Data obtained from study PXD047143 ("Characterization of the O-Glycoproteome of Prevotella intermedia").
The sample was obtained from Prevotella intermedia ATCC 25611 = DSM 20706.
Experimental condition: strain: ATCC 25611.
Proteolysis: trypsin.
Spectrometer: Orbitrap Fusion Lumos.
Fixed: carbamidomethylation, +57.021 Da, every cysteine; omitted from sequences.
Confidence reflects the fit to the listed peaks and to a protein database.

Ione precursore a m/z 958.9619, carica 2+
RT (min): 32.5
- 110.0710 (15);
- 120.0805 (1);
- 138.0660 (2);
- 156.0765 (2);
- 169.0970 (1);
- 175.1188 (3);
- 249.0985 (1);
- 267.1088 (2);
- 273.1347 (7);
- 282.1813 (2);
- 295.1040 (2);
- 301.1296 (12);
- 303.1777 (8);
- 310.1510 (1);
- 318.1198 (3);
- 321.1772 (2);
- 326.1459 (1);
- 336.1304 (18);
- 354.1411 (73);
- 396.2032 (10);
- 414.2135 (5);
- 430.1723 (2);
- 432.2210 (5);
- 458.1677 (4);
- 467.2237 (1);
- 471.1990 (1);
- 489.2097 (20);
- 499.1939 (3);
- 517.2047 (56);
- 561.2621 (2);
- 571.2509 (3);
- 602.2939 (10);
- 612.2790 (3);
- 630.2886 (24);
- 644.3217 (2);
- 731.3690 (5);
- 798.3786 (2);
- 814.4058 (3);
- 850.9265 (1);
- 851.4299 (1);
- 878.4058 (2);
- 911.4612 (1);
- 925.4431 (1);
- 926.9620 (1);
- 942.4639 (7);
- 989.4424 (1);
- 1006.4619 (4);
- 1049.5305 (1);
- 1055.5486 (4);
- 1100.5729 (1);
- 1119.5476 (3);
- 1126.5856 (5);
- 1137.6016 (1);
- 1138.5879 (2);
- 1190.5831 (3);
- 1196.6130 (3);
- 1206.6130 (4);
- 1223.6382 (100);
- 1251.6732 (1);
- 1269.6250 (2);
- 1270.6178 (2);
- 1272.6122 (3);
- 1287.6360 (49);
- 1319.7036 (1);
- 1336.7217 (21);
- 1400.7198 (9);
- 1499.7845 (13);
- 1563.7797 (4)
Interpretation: SEHYLPAIQM(ox)GIEEQR (confident, 99%)
Formula: C82H129N23O28S
Calculated mass: 1915.9098 Da
Mass error: -0.3 ppm
Share of listed intensity explained: 91%
Backbone bonds with an ion: 13 of 15
Neutral mass: 1915.909 Da
Residues the ladder does not order: S1-E2, G11-I12
Labelled peaks:
m/z 110.07: H immonium
m/z 169.10: PA internal
m/z 175.12: y1
m/z 249.10: EH-H2O internal
m/z 267.11: EH internal
m/z 273.13: HY-CO internal
m/z 282.18: LPA internal
m/z 301.13: HY internal
m/z 303.18: y2
m/z 326.15: a3
m/z 336.13: b3-H2O
m/z 354.14: b3
m/z 414.21: y3-H2O
m/z 430.17: EHY internal
m/z 432.22: y3
m/z 489.21: a4
m/z 499.19: b4-H2O
m/z 517.20: b4
m/z 561.26: y4
m/z 602.29: a5
m/z 612.28: b5-H2O
m/z 630.29: b5
m/z 644.32: y11 2+
m/z 731.37: y6
m/z 798.38: b7
m/z 814.41: y7-CH4SO
m/z 850.93: y14 2+
m/z 851.43: y14 2+ isotope
m/z 878.41: y7
m/z 911.46: b8
m/z 926.96: precursor-CH4SO 2+
m/z 942.46: y8-CH4SO
m/z 989.44: y8-NH3
m/z 1006.46: y8
m/z 1055.55: y9-CH4SO
m/z 1119.55: y9
m/z 1126.59: y10-CH4SO
m/z 1190.58: y10
m/z 1223.64: y11-CH4SO
m/z 1269.63: y11-H2O
m/z 1270.62: y11-NH3
m/z 1287.64: y11
m/z 1336.72: y12-CH4SO
m/z 1400.72: y12
m/z 1499.78: y13-CH4SO
m/z 1563.78: y13